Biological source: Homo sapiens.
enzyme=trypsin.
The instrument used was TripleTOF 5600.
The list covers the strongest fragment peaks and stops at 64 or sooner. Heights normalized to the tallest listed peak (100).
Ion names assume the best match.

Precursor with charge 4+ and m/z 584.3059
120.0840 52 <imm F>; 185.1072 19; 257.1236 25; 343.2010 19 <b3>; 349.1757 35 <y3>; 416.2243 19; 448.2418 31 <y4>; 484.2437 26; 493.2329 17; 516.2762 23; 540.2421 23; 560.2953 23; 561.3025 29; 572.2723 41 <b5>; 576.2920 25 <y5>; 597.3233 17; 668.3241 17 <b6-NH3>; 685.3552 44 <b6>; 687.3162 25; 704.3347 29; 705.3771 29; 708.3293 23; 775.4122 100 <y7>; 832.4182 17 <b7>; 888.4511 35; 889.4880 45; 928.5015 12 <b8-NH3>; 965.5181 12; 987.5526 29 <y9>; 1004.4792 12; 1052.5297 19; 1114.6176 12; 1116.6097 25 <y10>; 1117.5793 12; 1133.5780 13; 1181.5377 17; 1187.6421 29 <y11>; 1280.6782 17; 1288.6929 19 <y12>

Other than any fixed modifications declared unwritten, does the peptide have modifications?
No.

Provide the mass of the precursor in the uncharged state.
The value is 2333.194 Da, the product of (m/z − 1.00728) and 4.

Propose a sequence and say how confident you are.
1) QITDNIFLTTAEVIAQQVSDK, confident, 99%

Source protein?
NADP-dependent malic enzyme (ME1, P48163), residues 472 to 492.

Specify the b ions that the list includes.
b3, b5, b6 and b7.

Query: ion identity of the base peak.
At m/z 775.4122: y7, corresponding to the last 7 residues (AQQVSDK), charge 1+.